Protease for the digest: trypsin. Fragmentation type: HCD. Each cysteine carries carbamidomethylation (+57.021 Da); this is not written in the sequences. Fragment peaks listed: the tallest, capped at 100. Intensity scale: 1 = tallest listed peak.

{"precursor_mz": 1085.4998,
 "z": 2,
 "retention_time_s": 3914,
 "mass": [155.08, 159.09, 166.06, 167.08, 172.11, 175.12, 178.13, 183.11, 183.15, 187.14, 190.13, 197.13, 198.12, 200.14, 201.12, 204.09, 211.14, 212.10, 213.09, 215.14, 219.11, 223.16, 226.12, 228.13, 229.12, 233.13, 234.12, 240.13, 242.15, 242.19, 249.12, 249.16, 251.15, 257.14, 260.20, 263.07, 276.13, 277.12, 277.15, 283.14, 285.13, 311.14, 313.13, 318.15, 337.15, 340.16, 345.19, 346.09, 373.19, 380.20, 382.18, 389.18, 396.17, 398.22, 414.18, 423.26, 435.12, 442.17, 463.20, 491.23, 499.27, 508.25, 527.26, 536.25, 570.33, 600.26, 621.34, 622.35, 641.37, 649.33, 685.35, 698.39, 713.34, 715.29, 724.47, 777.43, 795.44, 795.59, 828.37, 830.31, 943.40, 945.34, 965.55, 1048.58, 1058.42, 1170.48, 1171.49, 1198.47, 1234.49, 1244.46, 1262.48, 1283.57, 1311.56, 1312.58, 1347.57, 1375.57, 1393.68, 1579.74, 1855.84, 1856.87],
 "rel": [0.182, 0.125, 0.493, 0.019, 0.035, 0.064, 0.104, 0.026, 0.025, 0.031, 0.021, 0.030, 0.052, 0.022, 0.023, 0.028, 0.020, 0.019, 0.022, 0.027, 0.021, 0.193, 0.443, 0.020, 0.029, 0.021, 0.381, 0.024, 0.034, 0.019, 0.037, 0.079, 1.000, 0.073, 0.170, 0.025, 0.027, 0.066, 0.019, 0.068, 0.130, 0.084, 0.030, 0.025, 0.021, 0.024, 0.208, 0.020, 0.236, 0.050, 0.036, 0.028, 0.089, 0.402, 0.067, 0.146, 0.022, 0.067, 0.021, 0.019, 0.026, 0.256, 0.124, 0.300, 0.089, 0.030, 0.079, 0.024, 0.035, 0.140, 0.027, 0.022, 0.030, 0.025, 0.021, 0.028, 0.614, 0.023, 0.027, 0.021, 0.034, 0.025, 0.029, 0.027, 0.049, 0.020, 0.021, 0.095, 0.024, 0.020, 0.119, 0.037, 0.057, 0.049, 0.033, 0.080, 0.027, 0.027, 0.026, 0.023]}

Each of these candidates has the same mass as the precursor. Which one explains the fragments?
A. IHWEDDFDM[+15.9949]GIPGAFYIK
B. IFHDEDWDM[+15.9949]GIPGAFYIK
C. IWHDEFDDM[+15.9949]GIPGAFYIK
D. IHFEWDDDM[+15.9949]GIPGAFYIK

Answer: D, IHFEWDDDM[+15.9949]GIPGAFYIK. A count of matched b and y ions gives 12 for A, 12 for B, 12 for C and 16 for D.

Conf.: 99%
Annotated peaks:
y2 +IK: 260.20
y3 +Y: 423.26
y4 +F: 570.33
y5 +A: 641.37
y6 +G: 698.39
y7 +P: 795.44
y9 +GI: 965.55
b2 +IH: 251.15
b3 +F: 398.22
b4 +E: 527.26
b5 +W: 713.34
b6 +D: 828.37
b7 +D: 943.40
b8 +D: 1058.42
b10 +M[+15.9949]G: 1262.48
b11 +I: 1375.57
y2-H2O: 242.19
y10-CH4SO: 1048.58
y14-CH4SO: 1579.74
b3-H2O: 380.20
b10-CH4SO: 1198.47
b10-H2O: 1244.46
b11-CH4SO: 1311.56
a2: 223.16
a4: 499.27
a5: 685.35
a10: 1234.49
a11: 1347.57
internal PGA: 226.12
internal GAF: 276.13
internal M[+15.9949]GI: 318.15
internal DDD: 346.09
internal PGAF: 373.19
internal AFY: 382.18
internal HFE-H2O: 396.17
internal HFE: 414.18
internal DDM[+15.9949]G: 435.12
internal FEW: 463.20
internal PGAFY: 536.25
internal HFEW: 600.26
internal PGAFYI: 649.33
W immonium: 159.09